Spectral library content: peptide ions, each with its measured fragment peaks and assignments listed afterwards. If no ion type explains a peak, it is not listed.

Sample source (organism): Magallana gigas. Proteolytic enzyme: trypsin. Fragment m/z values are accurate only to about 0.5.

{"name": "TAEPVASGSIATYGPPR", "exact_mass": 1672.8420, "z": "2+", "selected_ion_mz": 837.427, "m_z": [369.30,426.33,569.31,589.25,656.44,687.12,690.39,691.48,751.62,761.50,762.52,828.57,895.58,913.57,961.46,984.51,1018.54,1085.57,1105.55,1106.58,1176.59,1177.68,1248.73,1249.71,1287.61,1305.64,1306.70,1372.87], "y": [23,19,9,13,8,100,19,10,18,25,9,18,8,9,10,9,20,10,28,11,12,9,12,8,8,16,14,10], "assignment": ["y_3","y_4","b_6","y_5","b_7","y_14 2+","y_6","y_6 isotope","y_15 2+","y_7","y_7 isotope","p-H2O 2+","b_10-H2O","b_10","y_9","b_11","y_10","b_12","y_11","y_11 isotope","y_12","y_12 isotope","b_13","b_13 isotope","b_14-H2O","b_14","b_14 isotope","y_14"]}
Confidence: 99%

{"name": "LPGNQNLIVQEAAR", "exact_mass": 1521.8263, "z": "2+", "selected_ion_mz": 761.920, "m_z": [446.31,510.29,574.32,575.32,607.33,624.36,655.44,673.39,674.38,705.60,720.46,737.41,752.65,786.46,787.49,833.53,850.48,899.52,900.54,1013.52,1014.58,1141.59,1312.69,1313.76], "y": [7,4,18,5,8,6,7,33,8,100,10,5,21,30,9,4,5,13,5,16,8,5,9,5], "assignment": ["y_4","b_5","y_5","y_5 isotope","b_6-NH3","b_6","y_6-H2O","y_6","y_6 isotope","y_13 2+","b_7-NH3","b_7","p-H2O 2+","y_7","y_7 isotope","b_8-NH3","b_8","y_8","y_8 isotope","y_9","y_9 isotope","y_10","y_12","y_12 isotope"]}
Confidence: 99%

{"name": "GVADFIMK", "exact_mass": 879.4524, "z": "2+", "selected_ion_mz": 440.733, "m_z": [157.09,228.18,278.23,412.30,431.61,538.31,603.25,653.37,654.34,724.39,725.37,734.37], "y": [9,2,2,2,12,2,2,10,2,100,18,5], "assignment": ["b_2","b_3","y_2","y_7 2+","p-H2O 2+","y_4","b_6","y_5","y_5 isotope","y_6","y_6 isotope","b_7"]}
Confidence: 99%

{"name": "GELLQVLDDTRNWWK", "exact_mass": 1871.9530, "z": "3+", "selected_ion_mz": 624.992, "m_z": [300.24,413.33,445.96,541.30,560.97,563.12,615.43,617.29,667.04,731.07,753.35,787.66,844.15], "y": [11,6,9,5,18,38,9,16,35,98,6,86,100], "assignment": ["b_3","b_4","y_6 2+","b_5","y_8 2+","y_13 3+","y_4-H2O","y_9 2+","y_10 2+","y_11 2+","b_7","y_12 2+","y_13 2+"]}
Confidence: 99%